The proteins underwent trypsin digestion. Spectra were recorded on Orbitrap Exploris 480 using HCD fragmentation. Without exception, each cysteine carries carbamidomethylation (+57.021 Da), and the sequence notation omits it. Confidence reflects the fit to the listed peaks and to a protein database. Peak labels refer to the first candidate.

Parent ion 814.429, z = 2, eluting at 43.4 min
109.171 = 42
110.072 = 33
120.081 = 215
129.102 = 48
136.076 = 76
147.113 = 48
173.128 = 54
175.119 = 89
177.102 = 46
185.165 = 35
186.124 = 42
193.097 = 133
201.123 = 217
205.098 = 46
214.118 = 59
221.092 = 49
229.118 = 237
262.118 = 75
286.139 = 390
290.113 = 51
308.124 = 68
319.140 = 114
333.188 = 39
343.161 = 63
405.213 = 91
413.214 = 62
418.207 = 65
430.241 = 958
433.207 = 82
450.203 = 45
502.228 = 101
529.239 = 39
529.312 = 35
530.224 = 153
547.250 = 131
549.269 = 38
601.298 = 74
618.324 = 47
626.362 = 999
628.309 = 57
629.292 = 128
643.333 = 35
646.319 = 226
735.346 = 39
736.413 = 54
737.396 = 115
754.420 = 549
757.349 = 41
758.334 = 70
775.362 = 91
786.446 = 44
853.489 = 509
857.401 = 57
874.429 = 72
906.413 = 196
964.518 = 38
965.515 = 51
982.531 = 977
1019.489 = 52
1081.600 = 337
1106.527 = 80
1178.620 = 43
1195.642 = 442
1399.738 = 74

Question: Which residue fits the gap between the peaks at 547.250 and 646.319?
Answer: Taking the difference yields 99.069, in agreement with valine (V), residue mass 99.068.

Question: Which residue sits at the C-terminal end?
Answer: That is arginine (R).

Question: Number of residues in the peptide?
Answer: 15 residues in total.

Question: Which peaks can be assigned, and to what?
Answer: Imm-F 120.08, y1 175.12, internal-GF-CO 177.10, internal-NV-CO 186.12, a2 201.12, internal-GF 205.10, internal-NV 214.12, b2 229.12, internal-FN 262.12, b3 286.14, internal-GFN 319.14, y3 333.19, internal-NVE 343.16, a4 405.21, y4-NH3 413.21, internal-GFNV 418.21, y4 430.24, b4 433.21, b5-H2O 529.24, y5 529.31, b5-NH3 530.22, b5 547.25, a6 618.32, y6 626.36, b6-H2O 628.31, b6-NH3 629.29, b6 646.32, y7-H2O 736.41, y7-NH3 737.40, y7 754.42, b7-H2O 757.35, b7-NH3 758.33, b7 775.36, y8 853.49, b8-NH3 857.40, b8 874.43, y9-H2O 964.52, y9 982.53, y10 1081.60, y11-NH3 1178.62, y11 1195.64, y13 1399.74

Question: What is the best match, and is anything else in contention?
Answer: DLGFNVEVQPVPGTR
Chance of being right: 0.99

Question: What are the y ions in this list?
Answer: y1, y3, y4, y5, y6, y7, y8, y9, y10, y11 and y13.

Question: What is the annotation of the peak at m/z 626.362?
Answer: m/z 626.362 is identified as y6, representing the last 6 residues (PVPGTR), charge 1+.